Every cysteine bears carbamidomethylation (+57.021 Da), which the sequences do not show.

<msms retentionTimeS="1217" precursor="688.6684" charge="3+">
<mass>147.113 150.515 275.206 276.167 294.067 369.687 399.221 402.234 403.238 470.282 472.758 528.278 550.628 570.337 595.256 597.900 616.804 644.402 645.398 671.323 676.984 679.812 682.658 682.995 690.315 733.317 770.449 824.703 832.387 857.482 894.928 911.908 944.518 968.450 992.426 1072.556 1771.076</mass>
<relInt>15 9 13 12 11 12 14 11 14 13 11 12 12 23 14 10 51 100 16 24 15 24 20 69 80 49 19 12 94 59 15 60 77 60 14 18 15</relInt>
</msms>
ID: KLCESDVCQSSSLTGHKK
Assignment confidence: 99%
Competing matches: nothing close
PTMs: only the fixed ones; Calculated monoisotopic mass: 2062.9776 Da; Precursor mass error: +2.8 ppm; Backbone bonds with an ion: 11 of 17; Protein match: Zinc finger and SCAN domain-containing protein 26 (ZSCAN26, Q16670); Observed mass: 2062.983 Da; Order not shown by the fragments: C3-D6, S12-L13, T14-H16
Labelled peaks: 147.11 = y1+; 275.21 = y2+; 472.76 = y9++; 528.28 = y10-NH3++; 570.34 = y5+; 595.26 = b10-H2O++; 616.80 = y11++; 682.66 = parent-H2O+++; 683.00 = parent-NH3+++; 733.32 = b6+; 770.45 = y7+; 832.39 = b7+; 857.48 = y8+; 911.91 = y16++; 944.52 = y9+; 968.45 = y17++; 992.43 = b8+; 1072.56 = y10+

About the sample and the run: Material from Homo sapiens was analysed. Conditions of this sample: strain: U2OS; extract: His10-SUMO-2 conjugate purification (denaturing). Cleaved with trypsin. Acquired with HCD fragmentation.